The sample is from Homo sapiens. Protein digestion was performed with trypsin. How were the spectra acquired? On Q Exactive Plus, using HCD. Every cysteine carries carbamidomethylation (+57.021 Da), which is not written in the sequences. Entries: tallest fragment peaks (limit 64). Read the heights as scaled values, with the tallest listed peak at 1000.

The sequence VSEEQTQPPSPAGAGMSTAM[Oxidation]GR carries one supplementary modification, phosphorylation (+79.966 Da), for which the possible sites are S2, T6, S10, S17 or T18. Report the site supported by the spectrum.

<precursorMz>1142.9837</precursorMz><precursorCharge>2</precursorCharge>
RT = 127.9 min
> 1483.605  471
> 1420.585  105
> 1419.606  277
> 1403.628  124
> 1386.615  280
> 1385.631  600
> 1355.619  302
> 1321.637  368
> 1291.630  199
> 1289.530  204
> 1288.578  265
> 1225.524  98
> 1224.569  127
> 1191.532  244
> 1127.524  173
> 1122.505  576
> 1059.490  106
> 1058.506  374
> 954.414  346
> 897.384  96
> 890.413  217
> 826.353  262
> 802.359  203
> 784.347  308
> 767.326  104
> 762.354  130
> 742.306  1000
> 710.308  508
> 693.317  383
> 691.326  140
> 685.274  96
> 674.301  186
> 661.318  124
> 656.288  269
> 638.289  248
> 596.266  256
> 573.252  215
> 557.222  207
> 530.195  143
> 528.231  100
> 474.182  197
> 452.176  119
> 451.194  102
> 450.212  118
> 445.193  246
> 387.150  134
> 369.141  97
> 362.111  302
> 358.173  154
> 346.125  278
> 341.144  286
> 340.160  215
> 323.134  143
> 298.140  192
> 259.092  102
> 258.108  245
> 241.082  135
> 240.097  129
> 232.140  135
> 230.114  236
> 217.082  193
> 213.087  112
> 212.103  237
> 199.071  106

VSEEQTQPPS[Phospho]PAGAGMSTAM[Oxidation]GR, modified at S10. Fits S10, not T6: y15 2+ at 742.306, b7 at 802.359 and y15 at 1483.605. There is a fit between y8 at 826.353, y10 at 954.414 and y12 at 1122.505 and S10, and none between y8 at 826.353, y10 at 954.414 and y12 at 1122.505 and S17. It is S10, and not S2, that fits b4 at 445.193, y15 2+ at 742.306 and y15 at 1483.605.

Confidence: 0.99
Peak labels:
y2	232.140
y4	450.212
y6	638.289
y8	826.353
y9	897.384
y10	954.414
y12	1122.505
y15	1483.605
y15 2+	742.306
b4	445.193
b5	573.252
b6	674.301
b7	802.359
y8-CH4SO	762.354
y10-CH4SO	890.413
y12-CH4SO	1058.506
y13-H3PO4	1191.532
y13-H3PO4 2+	596.266
y14-H3PO4	1288.578
y14-NH3 2+	685.274
y15-H3PO4	1385.631
y15-CH4SO	1419.606
y15-H3PO4 2+	693.317
y15-CH4SO 2+	710.308
b3-H2O	298.140
b6-H2O	656.288
b7-H2O	784.347
internal-SE-H2O	199.071
internal-QT-H2O	212.103
internal-SE	217.082
internal-QT	230.114
internal-EQ-H2O	240.097
internal-EE-H2O	241.082
internal-EQ	258.108
internal-EE	259.092
internal-QTQ-H2O	340.160
internal-SEE	346.125
internal-QTQ	358.173
internal-PPS[Phospho]	362.111
internal-EEQ-H2O	369.141
internal-EEQ	387.150
internal-SEEQ	474.182